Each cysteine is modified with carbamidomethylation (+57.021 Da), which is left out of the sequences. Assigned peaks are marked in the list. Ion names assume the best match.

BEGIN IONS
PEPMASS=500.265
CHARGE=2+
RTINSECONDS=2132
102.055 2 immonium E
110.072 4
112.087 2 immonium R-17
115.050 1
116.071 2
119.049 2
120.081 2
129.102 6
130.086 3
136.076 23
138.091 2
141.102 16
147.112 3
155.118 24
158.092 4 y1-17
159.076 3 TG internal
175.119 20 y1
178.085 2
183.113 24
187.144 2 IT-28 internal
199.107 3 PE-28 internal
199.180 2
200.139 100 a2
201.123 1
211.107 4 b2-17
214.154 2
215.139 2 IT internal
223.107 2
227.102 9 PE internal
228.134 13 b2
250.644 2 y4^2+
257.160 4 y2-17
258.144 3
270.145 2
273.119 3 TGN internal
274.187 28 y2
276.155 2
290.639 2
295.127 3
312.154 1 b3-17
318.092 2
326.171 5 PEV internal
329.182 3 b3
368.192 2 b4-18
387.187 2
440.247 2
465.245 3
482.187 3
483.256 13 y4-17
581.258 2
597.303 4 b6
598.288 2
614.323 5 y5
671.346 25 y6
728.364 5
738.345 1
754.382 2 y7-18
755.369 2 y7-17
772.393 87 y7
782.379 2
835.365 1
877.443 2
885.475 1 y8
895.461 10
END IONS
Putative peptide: NITGNPEVR (0.99)
Modified residues: none | Formula: C41H70N14O15 | Bonds covered: 8 of 8 | Residues the ladder does not order: none

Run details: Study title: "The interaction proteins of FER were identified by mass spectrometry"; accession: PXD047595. The sample was prepared from Arabidopsis thaliana. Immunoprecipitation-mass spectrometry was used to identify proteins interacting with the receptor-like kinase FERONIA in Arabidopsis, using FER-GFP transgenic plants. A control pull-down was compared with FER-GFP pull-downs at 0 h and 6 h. The sample: genotype: FER-GFP transgenic; treatment: FER-GFP pull-down. The sample was digested using trypsin. Mass spectrometer: Q Exactive Plus. Fragmentation method: HCD.